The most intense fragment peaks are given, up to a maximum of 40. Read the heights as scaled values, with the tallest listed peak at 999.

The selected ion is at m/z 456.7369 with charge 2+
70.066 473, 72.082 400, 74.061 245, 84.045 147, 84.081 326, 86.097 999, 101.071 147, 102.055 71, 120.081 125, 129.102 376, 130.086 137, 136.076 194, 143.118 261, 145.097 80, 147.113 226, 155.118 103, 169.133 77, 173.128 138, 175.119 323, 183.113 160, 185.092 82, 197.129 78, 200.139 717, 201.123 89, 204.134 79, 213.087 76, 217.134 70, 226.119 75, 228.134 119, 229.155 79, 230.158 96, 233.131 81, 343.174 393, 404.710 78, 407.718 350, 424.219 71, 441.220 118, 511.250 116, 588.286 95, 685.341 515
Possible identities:
1) NLPFHER, probability 90%
PTMs: none
Mass error: -2.3 ppm
Backbone bonds with an ion: 4 of 6
Observed mass: 911.459 Da
Order not shown by the fragments: N1-L2, H5-E6
Fragment ions: 175.119 is y1, 441.220 is y3, 588.286 is y4, 685.341 is y5, 343.174 is y5²⁺, 228.134 is b2, 200.139 is a2, 70.066 is imm. P, 84.045 is imm. E-H2O, 86.097 is imm. L/I, 102.055 is imm. E, 120.081 is imm. F

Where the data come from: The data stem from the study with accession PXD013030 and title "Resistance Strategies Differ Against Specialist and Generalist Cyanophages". Sample conditions: organism: Synechococcus; treatment: cyanophage infection. Protease used: trypsin. The mass spectrometer used was Q Exactive, with HCD as the fragmentation method.